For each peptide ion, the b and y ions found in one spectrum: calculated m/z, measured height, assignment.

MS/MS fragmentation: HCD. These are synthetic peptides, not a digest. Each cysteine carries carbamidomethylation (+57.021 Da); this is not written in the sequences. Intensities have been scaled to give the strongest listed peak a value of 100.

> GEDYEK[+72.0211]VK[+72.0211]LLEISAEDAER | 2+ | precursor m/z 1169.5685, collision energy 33
    175.12,42 y1
    187.07,15 b2
    302.10,15 b3
    375.20,40 y3
    490.23,19 y4
    777.34,45 y7
    890.42,38 y8
    1019.46,49 y9
    1132.55,82 y10
    1245.63,66 y11
    1445.75,100 y12
    1544.82,33 y13
    1744.93,18 y14

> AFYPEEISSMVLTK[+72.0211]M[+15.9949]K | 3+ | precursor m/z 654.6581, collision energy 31
    147.11,7 y1
    219.11,58 b2
    294.15,50 y2
    354.70,9 y5++
    382.18,2 b3
    494.26,39 y3
    513.27,8 y8++
    595.31,81 y4
    708.40,100 y5
    737.31,12 b6
    742.37,4 y12++
    790.90,39 y13++
    807.46,21 y6
    850.40,9 b7
    937.43,4 b8
    938.50,13 y7
    1024.46,4 b9
    1025.54,17 y8
    1112.57,18 y9
    1155.50,6 b10
    1225.65,18 y10

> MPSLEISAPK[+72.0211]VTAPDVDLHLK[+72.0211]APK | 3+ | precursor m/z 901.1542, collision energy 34
    147.11,57 y1
    244.17,43 y2
    315.20,18 y3
    316.13,21 b3
    383.23,13 y6++
    515.32,20 y4
    558.26,22 b5
    628.40,15 y5
    652.86,26 y11++
    671.34,15 b6
    765.46,19 y6
    829.41,35 b8
    878.55,19 y7
    1304.72,100 y11
    1476.81,37 y13

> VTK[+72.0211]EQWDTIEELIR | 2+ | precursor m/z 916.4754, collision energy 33
    175.12,29 y1
    201.12,8 b2
    288.20,12 y2
    401.24,15 b3
    401.29,18 y3
    480.23,2 b7++
    530.28,11 b4
    530.33,20 y4
    658.34,5 b5
    659.37,32 y5
    772.46,15 y6
    816.42,3 y12++
    844.42,5 b6
    873.50,52 y7
    988.53,77 y8
    1174.61,100 y9
    1302.67,64 y10
    1431.71,54 y11
    1631.83,9 y12

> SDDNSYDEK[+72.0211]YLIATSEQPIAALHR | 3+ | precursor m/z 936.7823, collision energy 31
    175.12,22 y1
    203.07,26 b2
    248.65,1 y4++
    284.17,2 y5++
    312.18,15 y2
    318.09,16 b3
    389.24,13 y7++
    425.26,15 y3
    432.14,10 b4
    453.27,2 y8++
    496.30,18 y4
    517.79,1 y9++
    519.17,14 b5
    561.31,6 y10++
    563.71,2 b9++
    567.34,24 y5
    611.83,5 y11++
    645.24,1 b10++
    647.35,8 y12++
    680.42,8 y6
    682.23,2 b6
    701.79,1 b11++
    703.89,3 y13++
    758.33,1 b12++
    760.43,8 y14++
    777.47,100 y7
    797.26,1 b7
    841.96,6 y15++
    844.37,2 b14++
    905.53,24 y8
    926.30,2 b8
    942.02,3 y16++
    1034.57,16 y9
    1064.06,3 y18++
    1121.61,22 y10
    1126.42,4 b9
    1145.59,1 y19++
    1189.11,1 y20++
    1222.65,23 y11
    1246.13,1 y21++
    1289.48,4 b10
    1293.69,31 y12
    1303.64,1 y22++
    1402.56,3 b11
    1406.78,11 y13
    1519.86,6 y14
    1586.69,1 b13
    1682.92,2 y15

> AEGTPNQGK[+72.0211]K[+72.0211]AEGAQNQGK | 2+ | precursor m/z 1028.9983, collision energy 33
    147.11,18 y1
    201.09,29 b2
    204.13,33 y2
    258.11,22 b3
    332.19,21 y3
    446.24,51 y4
    574.29,23 y5
    645.33,18 y6
    702.35,70 y7
    831.40,54 y8
    849.92,33 y15++
    902.43,70 y9
    993.48,100 y18++
    1102.55,58 y10
    1359.69,40 y12
    1698.84,22 y15

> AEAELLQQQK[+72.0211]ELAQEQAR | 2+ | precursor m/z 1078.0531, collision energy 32
    175.12,97 y1
    201.09,35 b2
    246.16,5 y2
    272.12,11 b3
    374.21,76 y3
    401.17,46 b4
    503.26,32 y4
    514.25,59 b5
    627.33,68 b6
    631.32,42 y5
    702.35,100 y6
    755.39,8 b7
    815.44,39 y7
    883.45,19 b8
    944.48,60 y8
    955.48,2 b16++
    1011.51,8 b9
    1042.53,39 y17++
    1144.60,52 y9
    1272.65,35 y10
    1340.67,2 b11
    1400.71,71 y11
    1528.77,24 y12

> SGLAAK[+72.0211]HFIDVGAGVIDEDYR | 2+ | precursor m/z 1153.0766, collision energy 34
    175.12,21 y1
    258.14,17 b3
    329.18,12 b4
    338.18,100 y2
    400.22,12 b5
    453.21,5 y3
    582.25,25 y4
    600.34,12 b6
    697.28,5 y5
    737.39,21 b7
    810.36,3 y6
    884.46,18 b8
    909.43,3 y7
    966.45,7 y8
    997.55,4 b9
    1037.49,9 y9
    1094.51,33 y10
    1112.57,14 b10
    1193.58,35 y11
    1211.64,3 b11
    1308.61,23 y12
    1421.69,25 y13
    1568.76,24 y14
    1705.82,16 y15

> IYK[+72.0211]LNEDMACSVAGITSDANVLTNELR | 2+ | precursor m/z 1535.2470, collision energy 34
    175.12,37 y1
    277.15,10 b2
    288.20,39 y2
    477.27,100 b3
    531.29,19 y4
    590.35,10 b4
    632.34,42 y5
    704.40,8 b5
    745.42,59 y6
    844.49,14 y7
    948.47,6 b7
    958.53,21 y8
    1029.57,54 y9
    1144.60,16 y10
    1150.54,8 b9
    1231.63,23 y11
    1332.68,73 y12
    1445.76,10 y13
    1502.78,49 y14
    1573.82,56 y15
    1672.89,10 y16
    1759.92,17 y17

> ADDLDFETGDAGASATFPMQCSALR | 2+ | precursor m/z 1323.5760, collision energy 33
    175.12,26 y1
    288.20,13 y2
    302.10,35 b3
    446.27,14 y4
    530.21,13 b5
    606.30,15 y5
    734.36,9 y6
    806.32,10 b7
    962.45,100 y8
    1109.52,37 y9
    1210.57,27 y10
    1281.61,21 y11
    1368.64,27 y12
    1439.68,7 y13
    1496.70,19 y14
    1567.74,18 y15
    1739.78,11 y17

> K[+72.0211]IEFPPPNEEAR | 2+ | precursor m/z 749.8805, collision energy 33
    175.12,16 y1
    246.16,5 y2
    314.21,26 b2
    358.17,2 y6++
    375.20,3 y3
    406.70,8 y7++
    443.25,29 b3
    455.22,14 y8++
    715.34,9 y6
    812.39,25 y7
    909.44,100 y8
    1056.51,23 y9
    1185.55,37 y10
    1298.64,5 y11

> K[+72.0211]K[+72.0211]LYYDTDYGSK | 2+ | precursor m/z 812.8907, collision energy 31
    147.11,16 y1
    234.14,37 y2
    291.17,30 y3
    401.24,98 b2
    454.23,42 y4
    514.32,49 b3
    569.26,22 y5
    586.28,10 b8++
    670.30,50 y6
    677.39,10 b4
    696.32,2 b10++
    739.84,4 b11++
    785.33,56 y7
    948.39,45 y8
    1111.46,68 y9
    1171.55,2 b8
    1224.54,100 y10
    1424.66,13 y11

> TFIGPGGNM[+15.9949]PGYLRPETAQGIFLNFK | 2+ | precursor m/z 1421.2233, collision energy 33
    147.11,35 y1
    249.12,96 b2
    294.18,74 y2
    408.22,100 y3
    419.23,15 b4
    521.31,70 y4
    668.38,67 y5
    838.48,37 y7
    976.03,19 y17++
    1364.72,19 y12
    1951.04,22 y17